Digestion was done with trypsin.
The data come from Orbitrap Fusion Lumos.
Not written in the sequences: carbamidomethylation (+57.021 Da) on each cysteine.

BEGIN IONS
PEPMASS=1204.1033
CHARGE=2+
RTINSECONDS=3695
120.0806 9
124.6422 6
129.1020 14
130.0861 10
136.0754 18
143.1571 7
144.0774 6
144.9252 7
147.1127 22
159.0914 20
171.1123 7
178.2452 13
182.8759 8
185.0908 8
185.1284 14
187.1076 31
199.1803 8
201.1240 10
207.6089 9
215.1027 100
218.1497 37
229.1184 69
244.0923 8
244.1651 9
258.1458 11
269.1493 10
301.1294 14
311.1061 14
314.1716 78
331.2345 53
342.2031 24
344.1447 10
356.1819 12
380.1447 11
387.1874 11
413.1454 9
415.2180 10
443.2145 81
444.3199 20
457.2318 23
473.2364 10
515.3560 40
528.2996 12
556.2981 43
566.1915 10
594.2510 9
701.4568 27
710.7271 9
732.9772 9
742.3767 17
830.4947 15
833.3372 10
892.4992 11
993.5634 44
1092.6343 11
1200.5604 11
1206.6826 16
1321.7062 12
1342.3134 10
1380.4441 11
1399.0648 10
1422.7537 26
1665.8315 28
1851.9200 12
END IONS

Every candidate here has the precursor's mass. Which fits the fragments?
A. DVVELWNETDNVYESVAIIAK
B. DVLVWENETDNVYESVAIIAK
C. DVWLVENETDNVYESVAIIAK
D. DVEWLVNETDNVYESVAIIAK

Answer: A

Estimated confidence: 0.99
Fragment annotation: {"y1": 147.11, "y2": 218.15, "y3": 331.23, "y4": 444.32, "y5": 515.36, "y7": 701.46, "y8": 830.49, "y9": 993.56, "y10": 1092.63, "y11": 1206.68, "y12": 1321.71, "y13": 1422.75, "y15": 1665.83, "y16": 1851.92, "b2": 215.10, "b3": 314.17, "b4": 443.21, "b5": 556.30, "b6": 742.38, "y1-H2O": 129.10, "y1-NH3": 130.09, "y2-NH3": 201.12, "a2": 187.11, "a4": 415.22, "a5": 528.30, "int(VA)": 171.11, "int(AI)": 185.13, "int(VE)": 229.12, "int(NE)": 244.09, "int(SVA)": 258.15, "int(WN)": 301.13, "int(VEL)": 342.20, "int(YES)": 380.14, "int(ESVA)": 387.19, "immonium Y": 136.08, "immonium W": 159.09}